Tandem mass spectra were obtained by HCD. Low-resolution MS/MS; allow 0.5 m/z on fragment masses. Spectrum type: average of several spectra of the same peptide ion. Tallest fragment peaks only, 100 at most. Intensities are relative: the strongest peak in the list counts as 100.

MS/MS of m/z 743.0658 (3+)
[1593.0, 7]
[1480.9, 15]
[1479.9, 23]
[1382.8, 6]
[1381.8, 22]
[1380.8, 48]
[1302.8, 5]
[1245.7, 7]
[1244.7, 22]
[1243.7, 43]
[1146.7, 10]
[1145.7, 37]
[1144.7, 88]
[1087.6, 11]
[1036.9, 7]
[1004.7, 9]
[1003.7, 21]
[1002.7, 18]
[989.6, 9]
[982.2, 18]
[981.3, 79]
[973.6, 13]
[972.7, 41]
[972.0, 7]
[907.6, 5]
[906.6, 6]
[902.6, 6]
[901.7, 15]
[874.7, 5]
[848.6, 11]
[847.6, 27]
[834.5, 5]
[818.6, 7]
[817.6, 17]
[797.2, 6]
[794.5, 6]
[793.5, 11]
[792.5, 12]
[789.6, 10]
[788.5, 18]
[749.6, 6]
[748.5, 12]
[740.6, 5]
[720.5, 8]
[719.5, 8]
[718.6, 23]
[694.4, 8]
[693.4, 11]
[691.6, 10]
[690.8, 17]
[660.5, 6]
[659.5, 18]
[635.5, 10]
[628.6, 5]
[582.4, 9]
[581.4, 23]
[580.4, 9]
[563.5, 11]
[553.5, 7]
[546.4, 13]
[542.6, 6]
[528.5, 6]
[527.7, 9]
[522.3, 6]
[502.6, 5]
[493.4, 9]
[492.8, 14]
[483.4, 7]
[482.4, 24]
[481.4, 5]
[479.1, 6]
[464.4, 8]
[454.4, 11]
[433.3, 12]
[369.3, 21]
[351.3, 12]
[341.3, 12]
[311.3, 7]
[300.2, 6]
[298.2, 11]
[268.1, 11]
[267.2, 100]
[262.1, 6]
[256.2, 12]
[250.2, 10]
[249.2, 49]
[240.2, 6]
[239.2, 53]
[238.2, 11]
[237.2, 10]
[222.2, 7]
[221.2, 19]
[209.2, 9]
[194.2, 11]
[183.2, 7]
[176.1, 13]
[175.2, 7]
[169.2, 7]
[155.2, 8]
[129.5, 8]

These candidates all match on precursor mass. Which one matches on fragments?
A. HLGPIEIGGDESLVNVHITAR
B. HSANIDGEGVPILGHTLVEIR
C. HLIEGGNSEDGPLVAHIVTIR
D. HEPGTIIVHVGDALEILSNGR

(D)
b and y ions matched to peaks: 5 for A, 4 for B, 5 for C and 27 for D.

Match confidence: 99%
Interpreted peaks:
y1+ 175.2
a2+ 239.2
b2-H2O+ 249.2
b2+ 267.2
y4+ 433.3
b9++ 492.8
b5+ 522.3
b10++ 542.6
y5+ 546.4
b12++ 628.6
b6+ 635.5
y6+ 659.5
y6+ isotope 660.5
y14++ 740.6
b7+ 748.5
b7+ isotope 749.6
y7+ 788.5
y7+ isotope 789.6
y15++ 797.2
b8+ 847.6
b8+ isotope 848.6
y8+ 901.7
y8+ isotope 902.6
y9+ 972.7
y9+ isotope 973.6
y19++ 981.3
b19-H2O++ 989.6
y10+ 1087.6
y11+ 1144.7
y11+ isotope 1145.7
y12+ 1243.7
y12+ isotope 1244.7
y13+ 1380.8
y13+ isotope 1381.8
y14+ 1479.9
y14+ isotope 1480.9
y15+ 1593.0